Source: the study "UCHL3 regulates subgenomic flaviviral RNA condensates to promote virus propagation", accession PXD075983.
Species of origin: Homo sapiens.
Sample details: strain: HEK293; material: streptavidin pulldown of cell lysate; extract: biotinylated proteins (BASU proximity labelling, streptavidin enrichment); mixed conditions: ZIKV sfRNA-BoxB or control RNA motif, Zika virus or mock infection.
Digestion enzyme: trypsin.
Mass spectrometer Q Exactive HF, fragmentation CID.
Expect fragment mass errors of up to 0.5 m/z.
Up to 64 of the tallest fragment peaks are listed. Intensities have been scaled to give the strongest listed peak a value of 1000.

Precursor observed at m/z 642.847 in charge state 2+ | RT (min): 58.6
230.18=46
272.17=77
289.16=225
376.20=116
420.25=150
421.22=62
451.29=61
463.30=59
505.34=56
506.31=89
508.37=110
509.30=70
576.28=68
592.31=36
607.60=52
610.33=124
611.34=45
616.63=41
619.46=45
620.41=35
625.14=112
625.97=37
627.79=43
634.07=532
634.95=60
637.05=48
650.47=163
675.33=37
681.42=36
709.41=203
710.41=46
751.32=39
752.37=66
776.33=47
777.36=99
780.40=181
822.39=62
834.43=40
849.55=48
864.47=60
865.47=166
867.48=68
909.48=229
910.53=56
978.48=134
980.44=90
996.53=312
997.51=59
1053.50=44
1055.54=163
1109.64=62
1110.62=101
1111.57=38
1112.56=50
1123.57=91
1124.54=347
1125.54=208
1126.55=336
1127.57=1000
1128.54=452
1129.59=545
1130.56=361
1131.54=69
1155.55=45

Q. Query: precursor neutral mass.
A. Computed: 1283.679 Da. Method: (m/z − 1.00728) × 2.

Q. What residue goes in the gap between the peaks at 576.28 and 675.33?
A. Difference 99.05, in line with valine (V) (residue mass 99.07).

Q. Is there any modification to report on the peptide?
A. Yes. Modification(s): a TMTpro tag on the N-terminus.

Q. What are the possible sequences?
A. [TMTpro]-ASFVASENR [firm, 99%]

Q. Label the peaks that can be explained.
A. 272.17 [y2-NH3] | 289.16 [y2] | 376.20 [b1] | 463.30 [b2] | 505.34 [y4] | 576.28 [y5] | 592.31 [b3-H2O] | 610.33 [b3] | 611.34 [b3 iso1] | 634.07 [p-H2O++] | 675.33 [y6] | 681.42 [a4] | 709.41 [b4] | 710.41 [b4 iso1] | 780.40 [b5] | 822.39 [y7] | 849.55 [b6-H2O] | 867.48 [b6] | 909.48 [y8] | 910.53 [y8 iso1] | 978.48 [b7-H2O] | 996.53 [b7] | 997.51 [b7 iso1] | 1110.62 [b8] | 1111.57 [b8 iso1]

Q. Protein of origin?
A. Chromodomain-helicase-DNA-binding protein 8 (CHD8, Q9HCK8), residues 1355 to 1363.